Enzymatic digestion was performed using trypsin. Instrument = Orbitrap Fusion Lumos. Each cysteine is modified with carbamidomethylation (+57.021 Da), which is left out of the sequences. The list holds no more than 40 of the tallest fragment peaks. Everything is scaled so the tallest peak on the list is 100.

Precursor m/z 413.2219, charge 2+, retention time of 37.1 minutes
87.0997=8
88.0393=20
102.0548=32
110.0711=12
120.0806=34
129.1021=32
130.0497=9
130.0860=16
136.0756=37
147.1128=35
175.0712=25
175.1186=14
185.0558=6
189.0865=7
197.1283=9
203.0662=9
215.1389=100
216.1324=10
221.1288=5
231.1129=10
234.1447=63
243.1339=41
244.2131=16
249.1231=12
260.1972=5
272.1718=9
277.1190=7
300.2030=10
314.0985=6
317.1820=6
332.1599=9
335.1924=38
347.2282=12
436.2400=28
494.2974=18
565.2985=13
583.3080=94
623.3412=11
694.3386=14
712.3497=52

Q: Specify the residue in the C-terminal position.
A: Lysine, i.e. K.

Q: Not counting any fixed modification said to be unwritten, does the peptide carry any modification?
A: The answer is no.

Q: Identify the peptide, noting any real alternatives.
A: {"LEFTTSK": "near certain"}

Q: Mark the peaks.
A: imm(E) = 102.0548 | imm(F) = 120.0806 | y1-H2O = 129.1021 | y1-NH3 = 130.0860 | y1 = 147.1128 | int. TS = 189.0865 | a2 = 215.1389 | y2-H2O = 216.1324 | int. FT-CO = 221.1288 | int. FT-H2O = 231.1129 | y2 = 234.1447 | b2 = 243.1339 | int. FT = 249.1231 | int. EF = 277.1190 | y3-H2O = 317.1820 | y3 = 335.1924 | y4 = 436.2400 | y5-H2O = 565.2985 | y5 = 583.3080 | y6-H2O = 694.3386 | y6 = 712.3497

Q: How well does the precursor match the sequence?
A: Error in ppm: +1.5 (calculated m/z 413.2213).

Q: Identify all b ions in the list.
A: b2.

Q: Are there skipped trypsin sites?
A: It has none.

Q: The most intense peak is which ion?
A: Ion a2 is the peak at m/z 215.1389: the first 2 residues (LE), charge 1+, minus CO.